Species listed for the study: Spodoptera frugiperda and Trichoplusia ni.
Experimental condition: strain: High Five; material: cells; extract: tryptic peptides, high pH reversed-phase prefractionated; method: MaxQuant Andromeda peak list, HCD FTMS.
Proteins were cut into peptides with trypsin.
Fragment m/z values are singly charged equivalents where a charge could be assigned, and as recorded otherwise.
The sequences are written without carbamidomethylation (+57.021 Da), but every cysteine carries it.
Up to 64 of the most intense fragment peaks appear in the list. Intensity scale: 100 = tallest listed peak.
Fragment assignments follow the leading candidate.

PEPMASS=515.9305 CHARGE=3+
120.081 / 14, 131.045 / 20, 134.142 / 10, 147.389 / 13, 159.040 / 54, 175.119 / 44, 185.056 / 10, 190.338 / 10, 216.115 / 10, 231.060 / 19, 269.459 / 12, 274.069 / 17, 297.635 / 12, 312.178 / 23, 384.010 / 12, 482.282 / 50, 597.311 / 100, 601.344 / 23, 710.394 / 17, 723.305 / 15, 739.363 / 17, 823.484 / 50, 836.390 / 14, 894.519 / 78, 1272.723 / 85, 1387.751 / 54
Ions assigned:
y1 +R: 175.119
y2 +H: 312.178
y4 +AV: 482.282
y5 +D: 597.311
y6 +L: 710.394
y7 +L: 823.484
y8 +A: 894.519
y11++ +GLH: 601.344
y12 +A: 1272.723
y13 +D: 1387.751
b1 +(+43.01)-D: 159.040
b2 +D: 274.069
b7: 723.305
b8 +L: 836.390
a1: 131.045
Rank 1: (+43.01)-DDAGLHALLDAVHR
ID confidence: 90%
Also possible: nothing close
PTMs: carbamylation on the N-terminus; Monoisotopic mass: 1544.7696 Da; Cleavages seen: 10 of 13; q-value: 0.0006; Protein's organism: Trichoplusia ni; Measured neutral mass: 1544.770 Da; Order not fixed by the main ion series: G4-H6, A11-V12